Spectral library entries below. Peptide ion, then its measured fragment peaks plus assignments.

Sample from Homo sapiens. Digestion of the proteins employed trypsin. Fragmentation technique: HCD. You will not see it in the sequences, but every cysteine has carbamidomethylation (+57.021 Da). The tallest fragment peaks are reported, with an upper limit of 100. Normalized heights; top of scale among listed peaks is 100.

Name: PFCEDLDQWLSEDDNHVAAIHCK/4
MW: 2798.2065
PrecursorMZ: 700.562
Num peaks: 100
101.0715 18 imm(Q)
102.0552 20 imm(E)
104.0528 10
110.0717 15 imm(H)
120.0810 51 imm(F)
127.0868 31
129.0655 9
129.1024 31 y1-18
130.0651 24
130.0863 20 y1-17
131.1174 9
132.0802 10
133.0430 7 imm(C(cam))
136.0758 27
143.1181 14
147.1129 34 y1
159.0917 100 imm(W)
171.1120 9
173.1281 11
175.0894 30
175.1053 5
185.1646 9
187.0708 7
187.1446 36
199.1072 5
200.1390 9
201.1236 18
203.0840 12
203.1025 7
215.1395 24
217.0802 11
217.1341 4 a2
219.1739 9
229.1177 12
230.1130 5
233.1639 11
240.0983 8
241.0813 7
242.1510 14 int VAA
243.1342 8
244.0928 12
245.0757 9
258.1084 7
258.1437 7
307.1433 23 y2
357.1779 6 int LDQ
407.2114 9
442.7309 11
444.2036 14 y3
456.2456 24
504.3168 10
534.2016 7 b4
623.3228 12
631.2126 5 b5-18
638.3381 7
640.2909 11 y11(2+)
641.8282 4
649.2286 26 b5
652.3218 8
655.3743 11
677.3439 11
696.8252 9
704.8203 14 y12(2+)
739.3274 10 y13-18(2+)
739.8195 12 y13-17(2+)
742.3713 10
748.3333 86 y13(2+)
761.3579 5
762.3161 11 b6
765.4145 14
768.4540 12
796.3623 10 y14-17(2+)
798.4223 11 y7
804.8777 41 y14(2+)
807.4205 8
807.9247 10
814.9380 9
815.4221 5
845.4283 5
864.9403 10
865.4510 14
866.7500 7
867.4102 9
877.3345 9 b7
879.4771 14
879.9617 12
884.4558 13
889.4073 8 y15-17(2+)
894.9498 14
897.9146 15 y15(2+)
900.4736 20
900.9653 24
911.4192 8
934.9836 12
935.4993 14 y8
943.5005 17
943.9875 13
946.4431 7
1005.3967 14 b8
1052.4520 9
Confidence in the match: firm, 99%

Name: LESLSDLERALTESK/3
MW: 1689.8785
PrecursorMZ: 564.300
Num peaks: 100
101.0712 1
102.0553 14 imm(E)
104.0528 2
110.0711 1
112.0759 2
120.0810 25
129.1025 20 y1-18
130.0862 11 y1-17
136.0760 9
143.1183 2
147.1128 19 y1
155.1180 1
157.1332 2
159.0760 2
171.0764 1
171.1131 1
173.0923 1 y3-18(2+)
173.1283 16 int SL-28
183.1500 2
185.1645 5
187.0711 2
187.1075 1
187.1440 2
189.0873 2 int ES-28
191.1162 1
197.1284 6
199.0719 1 int ES-18
199.1807 2
201.0871 2
201.1231 10 int SL
204.1348 1
213.0867 5
215.1390 65 a2
216.1361 7 y2-18
217.0796 1 int ES
227.1015 1
229.1181 4 int DL
233.1648 9
234.1450 26 y2
243.1338 34 b2
251.1024 4
258.1453 2
260.1967 2
261.0886 1
261.1604 1
278.1556 1
288.1852 1
310.1772 2
312.1552 5 b3-18
314.1354 2
330.1660 6 b3
344.1651 2
345.1762 2 y3-18
363.1873 2 y3
375.2050 6
432.2383 5
440.6832 1
464.2325 5 y4
472.2584 17
476.2989 2
486.2910 1
491.2894 1
492.9893 1
504.2933 4
523.7955 8 y9(2+)
527.8967 7
545.9063 25
567.3174 2
577.3023 4
581.3110 2 y10(2+)
581.9288 7
587.3253 2
595.3054 2
608.3218 1
624.8253 25 y11(2+)
637.6572 1
640.8530 4
647.8541 5
661.2962 2
680.8531 2
681.3678 12 y12(2+)
699.3046 1
715.8818 8 y13-18(2+)
724.8832 100 y13(2+)
737.3881 2
754.3395 1
768.3484 1
771.3993 2
773.3851 6
774.3791 1
780.3990 14 y14-18(2+)
789.4061 20 y14(2+)
789.9056 21 y14(2+) iso1
933.4951 1 y8
981.5642 2
985.5335 4
1015.4947 2
1046.5769 2 y9
1215.6141 9
1248.6359 5 y11
Confidence in the match: firm, 99%